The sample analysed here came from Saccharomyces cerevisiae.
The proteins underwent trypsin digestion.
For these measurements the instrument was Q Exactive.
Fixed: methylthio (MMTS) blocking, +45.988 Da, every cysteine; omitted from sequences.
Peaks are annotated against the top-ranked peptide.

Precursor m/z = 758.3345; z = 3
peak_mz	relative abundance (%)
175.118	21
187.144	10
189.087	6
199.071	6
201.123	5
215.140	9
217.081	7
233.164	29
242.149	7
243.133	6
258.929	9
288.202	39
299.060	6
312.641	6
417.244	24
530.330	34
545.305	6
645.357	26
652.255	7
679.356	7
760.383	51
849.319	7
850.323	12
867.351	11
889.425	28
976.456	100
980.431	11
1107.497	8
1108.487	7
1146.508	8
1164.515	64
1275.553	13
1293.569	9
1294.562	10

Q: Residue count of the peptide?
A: Length: 19 residues.

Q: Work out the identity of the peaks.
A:
* 976.456 = y8
* 1164.515 = y10
* 760.383 = y6
* 288.202 = y2
* 530.330 = y4
* 233.164 = a2
* 889.425 = y7
* 645.357 = y5
* 417.244 = y3
* 175.118 = y1
* 1275.553 = y11-18
* 850.323 = b7-17
* 867.351 = b7
* 980.431 = b8
* 1294.562 = y11 isotope
* 1293.569 = y11
* 215.140 = internal IE-28
* 1107.497 = y9
* 1146.508 = y10-18
* 652.255 = b5
* 217.081 = internal SE
* 242.149 = internal IQ
* 243.133 = internal IE
* 199.071 = internal SE-18
* 189.087 = internal SE-28

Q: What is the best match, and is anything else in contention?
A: FIQNCSQIEGMSEDDIELR, 0.99

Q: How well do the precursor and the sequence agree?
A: The m/z calculates to 758.3343, so the error is +0.3 ppm.

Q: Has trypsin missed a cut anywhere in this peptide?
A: Missed cleavages: none.

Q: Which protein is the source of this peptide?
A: Importin subunit beta-4 (KAP123, P40069), residues 531 to 549.

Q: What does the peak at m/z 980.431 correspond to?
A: Ion: b8. m/z: 980.431. Corresponds to the first 8 residues (FIQNCSQI), charge 1+.